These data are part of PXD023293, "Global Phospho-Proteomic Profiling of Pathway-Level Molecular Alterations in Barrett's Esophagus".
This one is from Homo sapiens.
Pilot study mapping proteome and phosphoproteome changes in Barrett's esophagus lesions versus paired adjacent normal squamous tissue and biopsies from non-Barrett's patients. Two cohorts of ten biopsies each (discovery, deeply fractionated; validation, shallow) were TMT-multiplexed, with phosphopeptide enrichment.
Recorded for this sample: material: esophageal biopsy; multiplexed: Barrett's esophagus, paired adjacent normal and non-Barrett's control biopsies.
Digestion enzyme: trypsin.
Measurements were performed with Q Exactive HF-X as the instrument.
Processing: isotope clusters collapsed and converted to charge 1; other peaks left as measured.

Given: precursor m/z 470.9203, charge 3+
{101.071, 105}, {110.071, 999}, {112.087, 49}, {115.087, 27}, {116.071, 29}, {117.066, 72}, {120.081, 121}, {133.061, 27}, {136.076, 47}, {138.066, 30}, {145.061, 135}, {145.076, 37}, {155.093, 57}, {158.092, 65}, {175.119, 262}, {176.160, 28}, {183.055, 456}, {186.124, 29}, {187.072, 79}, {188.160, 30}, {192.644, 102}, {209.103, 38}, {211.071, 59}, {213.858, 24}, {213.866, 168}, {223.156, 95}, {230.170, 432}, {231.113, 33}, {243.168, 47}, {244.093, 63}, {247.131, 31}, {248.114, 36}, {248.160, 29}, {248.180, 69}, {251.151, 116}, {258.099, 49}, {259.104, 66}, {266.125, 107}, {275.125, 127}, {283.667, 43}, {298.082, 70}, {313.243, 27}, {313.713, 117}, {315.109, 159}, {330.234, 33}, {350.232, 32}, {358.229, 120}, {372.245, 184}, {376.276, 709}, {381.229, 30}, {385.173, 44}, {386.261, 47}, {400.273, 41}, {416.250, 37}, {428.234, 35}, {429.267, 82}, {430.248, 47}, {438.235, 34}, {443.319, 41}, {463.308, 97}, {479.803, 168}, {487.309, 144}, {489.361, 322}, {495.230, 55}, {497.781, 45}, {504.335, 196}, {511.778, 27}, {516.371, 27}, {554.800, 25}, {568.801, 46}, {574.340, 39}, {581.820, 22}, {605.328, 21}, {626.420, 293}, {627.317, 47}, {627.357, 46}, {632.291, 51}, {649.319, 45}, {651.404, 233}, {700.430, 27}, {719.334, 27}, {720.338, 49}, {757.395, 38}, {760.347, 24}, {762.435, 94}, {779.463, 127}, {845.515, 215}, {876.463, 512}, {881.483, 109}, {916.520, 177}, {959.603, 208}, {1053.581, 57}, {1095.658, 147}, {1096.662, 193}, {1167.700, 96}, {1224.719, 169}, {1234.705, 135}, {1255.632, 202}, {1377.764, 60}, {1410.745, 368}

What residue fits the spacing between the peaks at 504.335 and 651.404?
The step is 147.069; phenylalanine (F) has residue mass 147.068 and matches it.

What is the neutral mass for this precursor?
1409.739 Da, where the mass equals 3 times (m/z − 1.00728).

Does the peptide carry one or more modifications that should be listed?
Yes. Modification list: a TMT 6/10/11-plex tag on K10.

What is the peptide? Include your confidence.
{"SGNVHHQFQK[TMT6plex]": "high, 99%"}

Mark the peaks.
y1 376.276
y2 504.335
y3 651.404
y4 779.463
y5 916.520
y6 1053.581
b2 145.061
b3 259.104
b5 495.230
b6 632.291
b7 760.347
y2-NH3 487.309
y4-NH3 762.435
a2 117.066
precursor 1410.745
immonium Q 101.071
immonium H 110.071
immonium F 120.081
intact tag 230.170